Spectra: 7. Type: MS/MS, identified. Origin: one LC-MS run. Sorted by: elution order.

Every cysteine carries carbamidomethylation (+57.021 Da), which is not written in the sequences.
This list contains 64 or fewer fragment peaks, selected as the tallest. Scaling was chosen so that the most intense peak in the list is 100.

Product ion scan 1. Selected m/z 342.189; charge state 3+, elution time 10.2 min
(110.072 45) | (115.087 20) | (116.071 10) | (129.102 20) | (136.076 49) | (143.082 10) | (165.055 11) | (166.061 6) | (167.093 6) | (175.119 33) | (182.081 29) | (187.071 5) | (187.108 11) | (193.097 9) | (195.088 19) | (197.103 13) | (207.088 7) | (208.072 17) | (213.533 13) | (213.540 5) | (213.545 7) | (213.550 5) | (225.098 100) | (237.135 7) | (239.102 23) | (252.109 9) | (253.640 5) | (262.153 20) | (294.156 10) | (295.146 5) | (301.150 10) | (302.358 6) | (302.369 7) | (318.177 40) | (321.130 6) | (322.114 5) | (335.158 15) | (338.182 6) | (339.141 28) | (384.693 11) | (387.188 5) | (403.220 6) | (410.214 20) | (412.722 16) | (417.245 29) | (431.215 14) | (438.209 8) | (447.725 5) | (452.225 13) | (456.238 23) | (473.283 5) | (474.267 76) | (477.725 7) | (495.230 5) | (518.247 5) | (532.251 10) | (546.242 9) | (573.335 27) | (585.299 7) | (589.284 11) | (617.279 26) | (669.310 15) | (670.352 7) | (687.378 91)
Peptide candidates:
  ISHNVGVE[+14.0157]R - highly likely, 90%
Formula: C43H73N15O14
From protein: Large ribosomal subunit protein bL19 (rplS, Q5ZYH7)
Order not shown by the fragments: none
Annotated peaks:
| m/z | ion |
|---|---|
| 110.072 | imm(H) |
| 175.119 | y1 |
| 301.150 | y2-NH3 |
| 318.177 | y2 |
| 321.130 | int. SHN-H2O |
| 338.182 | b3 |
| 339.141 | int. SHN |
| 412.722 | y7²⁺ |
| 417.245 | y3 |
| 438.209 | int. SHNV |
| 447.725 | y8-NH3²⁺ |
| 452.225 | b4 |
| 456.238 | y8²⁺ |
| 474.267 | y4 |
| 573.335 | y5 |
| 670.352 | y6-NH3 |
| 687.378 | y6 |

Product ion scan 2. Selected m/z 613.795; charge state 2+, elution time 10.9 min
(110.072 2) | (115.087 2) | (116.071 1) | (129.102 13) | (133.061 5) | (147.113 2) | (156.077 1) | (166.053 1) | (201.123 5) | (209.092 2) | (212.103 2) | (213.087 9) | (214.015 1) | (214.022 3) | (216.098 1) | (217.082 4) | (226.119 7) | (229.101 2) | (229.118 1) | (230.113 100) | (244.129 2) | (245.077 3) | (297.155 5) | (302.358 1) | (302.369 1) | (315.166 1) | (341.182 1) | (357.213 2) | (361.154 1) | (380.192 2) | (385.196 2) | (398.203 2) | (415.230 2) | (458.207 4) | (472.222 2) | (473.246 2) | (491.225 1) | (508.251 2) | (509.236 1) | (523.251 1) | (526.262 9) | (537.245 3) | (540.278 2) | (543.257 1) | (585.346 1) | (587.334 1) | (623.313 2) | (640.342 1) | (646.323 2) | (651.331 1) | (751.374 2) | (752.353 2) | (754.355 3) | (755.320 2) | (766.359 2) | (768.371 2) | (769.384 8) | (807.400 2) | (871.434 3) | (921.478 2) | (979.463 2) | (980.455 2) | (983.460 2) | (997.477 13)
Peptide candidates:
  DKPAQTQPMPN - almost certain, 98%
Formula: C51H83N15O18S
Order not shown by the fragments: D1-K2, A4-Q5, T6-Q7
Annotated peaks:
| m/z | ion |
|---|---|
| 133.061 | y1 |
| 212.103 | y2-H2O |
| 213.087 | y2-NH3 |
| 226.119 | b2-H2O |
| 229.101 | int. PM |
| 230.113 | y2 |
| 244.129 | b2 |
| 297.155 | int. PAQ |
| 341.182 | b3 |
| 361.154 | y3 |
| 385.196 | b7²⁺ |
| 398.203 | int. PAQT |
| 458.207 | y4 |
| 523.251 | b5-NH3 |
| 526.262 | int. PAQTQ |
| 540.278 | b5 |
| 623.313 | b6-H2O |
| 751.374 | b7-H2O |
| 752.353 | b7-NH3 |
| 769.384 | b7 |
| 979.463 | b9-H2O |
| 980.455 | b9-NH3 |
| 983.460 | y9 |
| 997.477 | b9 |

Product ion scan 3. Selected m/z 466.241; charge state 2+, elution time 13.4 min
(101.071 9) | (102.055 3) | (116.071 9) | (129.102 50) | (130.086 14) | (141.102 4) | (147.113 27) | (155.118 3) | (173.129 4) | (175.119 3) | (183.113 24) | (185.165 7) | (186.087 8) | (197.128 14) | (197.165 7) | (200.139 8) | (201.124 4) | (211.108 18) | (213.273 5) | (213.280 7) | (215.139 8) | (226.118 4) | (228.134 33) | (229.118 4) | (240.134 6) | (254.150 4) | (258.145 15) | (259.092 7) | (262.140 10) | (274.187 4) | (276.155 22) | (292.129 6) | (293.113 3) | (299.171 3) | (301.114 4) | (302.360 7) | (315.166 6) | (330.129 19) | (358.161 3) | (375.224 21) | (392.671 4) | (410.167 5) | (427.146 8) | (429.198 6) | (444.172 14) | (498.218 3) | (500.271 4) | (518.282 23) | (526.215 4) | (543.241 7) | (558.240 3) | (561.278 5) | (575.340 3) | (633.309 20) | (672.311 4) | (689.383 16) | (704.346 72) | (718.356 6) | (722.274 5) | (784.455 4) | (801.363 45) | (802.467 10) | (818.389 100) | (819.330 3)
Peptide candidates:
  INADE[+14.0157]VEK - highly likely, 90%
Formula: C39H66N10O16
From protein: ATP synthase subunit alpha 2 (atpA2, Q5ZR99)
Order not shown by the fragments: none
Annotated peaks:
| m/z | ion |
|---|---|
| 102.055 | imm(E) |
| 129.102 | y1-H2O |
| 130.086 | y1-NH3 |
| 147.113 | y1 |
| 186.087 | int. NA |
| 200.139 | a2 |
| 201.124 | int. VE-CO |
| 211.108 | b2-NH3 |
| 228.134 | b2 |
| 229.118 | int. VE |
| 258.145 | y2-H2O |
| 259.092 | int. DE[+14.0157] |
| 276.155 | y2 |
| 299.171 | b3 |
| 301.114 | int. NAD |
| 330.129 | int. ADE[+14.0157] |
| 358.161 | int. DE[+14.0157]V |
| 375.224 | y3 |
| 429.198 | int. ADE[+14.0157]V |
| 444.172 | int. NADE[+14.0157] |
| 500.271 | y4-H2O |
| 518.282 | y4 |
| 633.309 | y5 |
| 704.346 | y6 |
| 801.363 | y7-NH3 |
| 818.389 | y7 |

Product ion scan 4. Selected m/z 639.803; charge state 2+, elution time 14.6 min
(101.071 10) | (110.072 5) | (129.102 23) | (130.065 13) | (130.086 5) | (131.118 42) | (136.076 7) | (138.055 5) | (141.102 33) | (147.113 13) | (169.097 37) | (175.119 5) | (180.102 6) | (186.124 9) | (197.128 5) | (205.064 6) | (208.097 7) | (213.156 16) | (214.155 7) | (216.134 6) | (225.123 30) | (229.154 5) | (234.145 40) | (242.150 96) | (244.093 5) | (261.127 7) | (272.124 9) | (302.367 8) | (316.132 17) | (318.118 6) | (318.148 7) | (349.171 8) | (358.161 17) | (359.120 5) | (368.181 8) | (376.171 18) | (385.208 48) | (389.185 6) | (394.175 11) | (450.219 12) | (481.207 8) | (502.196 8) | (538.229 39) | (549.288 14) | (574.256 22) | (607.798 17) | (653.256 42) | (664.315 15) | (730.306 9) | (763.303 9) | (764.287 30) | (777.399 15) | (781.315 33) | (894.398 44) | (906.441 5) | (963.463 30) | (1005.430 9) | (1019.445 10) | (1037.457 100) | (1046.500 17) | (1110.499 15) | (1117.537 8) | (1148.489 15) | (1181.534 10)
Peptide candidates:
  PAM[+15.9949]GEIDVTDSK - highly likely, 90%
Formula: C52H87N13O22S
Order not shown by the fragments: none
Annotated peaks:
| m/z | ion |
|---|---|
| 129.102 | y1-H2O |
| 130.086 | y1-NH3 |
| 141.102 | a2 |
| 147.113 | y1 |
| 169.097 | b2 |
| 216.134 | y2-H2O |
| 234.145 | y2 |
| 316.132 | b3 |
| 349.171 | y3 |
| 358.161 | int. EID |
| 450.219 | y4 |
| 502.196 | b5 |
| 549.288 | y5 |
| 607.798 | p-CH4SO²⁺ |
| 664.315 | y6 |
| 730.306 | b7 |
| 777.399 | y7 |
| 906.441 | y8 |
| 963.463 | y9 |
| 1046.500 | y10-CH4SO |
| 1110.499 | y10 |
| 1117.537 | y11-CH4SO |
| 1181.534 | y11 |

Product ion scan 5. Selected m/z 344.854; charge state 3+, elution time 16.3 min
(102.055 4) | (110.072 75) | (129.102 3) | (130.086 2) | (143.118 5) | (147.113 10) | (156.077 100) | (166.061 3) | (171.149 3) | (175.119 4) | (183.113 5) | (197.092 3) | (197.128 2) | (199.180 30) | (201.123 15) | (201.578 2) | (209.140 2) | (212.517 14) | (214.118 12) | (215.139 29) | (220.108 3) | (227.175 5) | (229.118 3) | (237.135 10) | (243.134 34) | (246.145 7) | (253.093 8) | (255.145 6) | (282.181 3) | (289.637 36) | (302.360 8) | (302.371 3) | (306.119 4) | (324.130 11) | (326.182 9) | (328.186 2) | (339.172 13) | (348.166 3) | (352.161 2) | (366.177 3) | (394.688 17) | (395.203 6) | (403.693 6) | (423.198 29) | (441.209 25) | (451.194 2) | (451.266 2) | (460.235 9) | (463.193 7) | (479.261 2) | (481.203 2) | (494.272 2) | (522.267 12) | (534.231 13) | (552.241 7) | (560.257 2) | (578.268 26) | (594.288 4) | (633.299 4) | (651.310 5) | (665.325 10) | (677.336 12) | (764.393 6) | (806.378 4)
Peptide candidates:
  LLEVHDAVH - almost certain, 99%
Formula: C46H73N13O14
Order not shown by the fragments: none
Annotated peaks:
| m/z | ion |
|---|---|
| 102.055 | imm(E) |
| 110.072 | imm(H) |
| 156.077 | y1 |
| 199.180 | a2 |
| 201.123 | int. EV-CO |
| 215.139 | int. LE-CO |
| 227.175 | b2 |
| 229.118 | int. EV |
| 237.135 | y2-H2O |
| 243.134 | int. LE |
| 253.093 | int. HD |
| 255.145 | y2 |
| 289.637 | y5²⁺ |
| 324.130 | int. HDA |
| 326.182 | y3 |
| 339.172 | y6²⁺ |
| 348.166 | int. EVH-H2O |
| 352.161 | int. VHD |
| 366.177 | int. EVH |
| 394.688 | y7-H2O²⁺ |
| 403.693 | y7²⁺ |
| 423.198 | y4-H2O |
| 441.209 | y4 |
| 460.235 | y8²⁺ |
| 479.261 | int. LEVH |
| 481.203 | int. EVHD |
| 560.257 | y5-H2O |
| 578.268 | y5 |
| 677.336 | y6 |
| 806.378 | y7 |

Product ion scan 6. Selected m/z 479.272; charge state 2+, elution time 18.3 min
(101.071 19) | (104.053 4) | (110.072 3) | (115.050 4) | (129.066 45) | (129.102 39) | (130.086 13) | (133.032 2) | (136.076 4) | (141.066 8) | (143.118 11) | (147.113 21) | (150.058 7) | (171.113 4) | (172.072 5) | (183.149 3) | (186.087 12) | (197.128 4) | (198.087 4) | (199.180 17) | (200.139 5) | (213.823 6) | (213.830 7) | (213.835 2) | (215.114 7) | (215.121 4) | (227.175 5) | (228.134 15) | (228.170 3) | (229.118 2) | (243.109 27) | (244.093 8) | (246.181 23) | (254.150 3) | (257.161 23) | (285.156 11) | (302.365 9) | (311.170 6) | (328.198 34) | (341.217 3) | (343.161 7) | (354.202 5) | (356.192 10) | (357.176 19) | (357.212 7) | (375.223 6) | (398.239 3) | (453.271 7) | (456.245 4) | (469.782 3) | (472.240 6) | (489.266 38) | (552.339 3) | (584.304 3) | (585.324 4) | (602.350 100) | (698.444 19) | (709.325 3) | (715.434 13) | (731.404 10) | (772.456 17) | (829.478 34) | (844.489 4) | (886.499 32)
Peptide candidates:
  AGGGIINEVK - almost certain, 99%
Formula: C41H72N12O14
Order not shown by the fragments: none
Annotated peaks:
| m/z | ion |
|---|---|
| 101.071 | a2 |
| 115.050 | int. GG |
| 129.066 | b2 |
| 129.102 | y1-H2O |
| 130.086 | y1-NH3 |
| 143.118 | int. GI-CO |
| 147.113 | y1 |
| 171.113 | int. GI |
| 172.072 | int. GGG |
| 186.087 | b3 |
| 199.180 | int. II-CO |
| 200.139 | int. IN-CO |
| 215.114 | a4 |
| 227.175 | int. II |
| 228.134 | int. IN |
| 228.170 | y2-H2O |
| 229.118 | int. EV |
| 243.109 | b4 |
| 244.093 | int. NE |
| 246.181 | y2 |
| 285.156 | int. GGGI |
| 328.198 | a5 |
| 341.217 | int. IIN |
| 343.161 | int. NEV |
| 356.192 | b5 |
| 357.176 | int. INE |
| 357.212 | y3-H2O |
| 375.223 | y3 |
| 398.239 | int. GIIN |
| 456.245 | int. INEV |
| 472.240 | y4-NH3 |
| 489.266 | y4 |
| 585.324 | y5-NH3 |
| 602.350 | y5 |
| 715.434 | y6 |
| 772.456 | y7 |
| 829.478 | y8 |
| 886.499 | y9 |

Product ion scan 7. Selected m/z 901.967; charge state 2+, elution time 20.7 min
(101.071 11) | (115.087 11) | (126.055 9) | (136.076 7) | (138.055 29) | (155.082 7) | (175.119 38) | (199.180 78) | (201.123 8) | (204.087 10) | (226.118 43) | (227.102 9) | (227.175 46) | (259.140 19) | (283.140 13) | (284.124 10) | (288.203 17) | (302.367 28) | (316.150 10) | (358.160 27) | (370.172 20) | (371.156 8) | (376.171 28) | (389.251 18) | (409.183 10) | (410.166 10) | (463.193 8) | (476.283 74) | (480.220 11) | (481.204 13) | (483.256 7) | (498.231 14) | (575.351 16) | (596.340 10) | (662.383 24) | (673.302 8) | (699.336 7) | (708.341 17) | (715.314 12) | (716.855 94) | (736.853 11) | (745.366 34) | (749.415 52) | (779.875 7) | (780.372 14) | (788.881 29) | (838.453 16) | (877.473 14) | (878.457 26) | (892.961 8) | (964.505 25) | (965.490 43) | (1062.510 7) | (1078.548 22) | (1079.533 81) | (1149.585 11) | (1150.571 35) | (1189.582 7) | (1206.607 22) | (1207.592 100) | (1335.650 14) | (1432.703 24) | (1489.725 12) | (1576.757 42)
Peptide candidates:
  IISGPQGANSQ[+0.9840]SSVSTLR - highly likely, 90%
  IISGPQGAN[+0.9840]SQSSVSTLR - less likely, 5%
The peaks do not settle the modification site.
Formula: C74H127N23O29
From protein: Tol-Pal system protein TolB (tolB, Q5ZV69)
Order not shown by the fragments: none
Annotated peaks, taking the likeliest candidate:
| m/z | ion |
|---|---|
| 101.071 | imm(Q) |
| 155.082 | int. GP |
| 175.119 | y1 |
| 199.180 | a2 |
| 201.123 | int. IS |
| 226.118 | int. PQ |
| 227.175 | b2 |
| 283.140 | int. GPQ |
| 288.203 | y2 |
| 370.172 | int. SGPQ |
| 389.251 | y3 |
| 476.283 | y4 |
| 575.351 | y5 |
| 596.340 | b6 |
| 662.383 | y6 |
| 708.341 | y14-NH3²⁺ |
| 716.855 | y14²⁺ |
| 736.853 | y15-NH3²⁺ |
| 745.366 | y15²⁺ |
| 749.415 | y7 |
| 779.875 | y16-H2O²⁺ |
| 780.372 | y16-NH3²⁺ |
| 788.881 | y16²⁺ |
| 878.457 | y8 |
| 892.961 | p-H2O²⁺ |
| 965.490 | y9 |
| 1062.510 | y10-NH3 |
| 1079.533 | y10 |
| 1150.571 | y11 |
| 1189.582 | y12-H2O |
| 1207.592 | y12 |
| 1335.650 | y13 |
| 1432.703 | y14 |
| 1489.725 | y15 |
| 1576.757 | y16 |

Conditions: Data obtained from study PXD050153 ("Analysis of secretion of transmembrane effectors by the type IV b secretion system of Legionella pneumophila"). organism=Legionella pneumophila. Digested with trypsin. These are HCD spectra acquired on Q Exactive.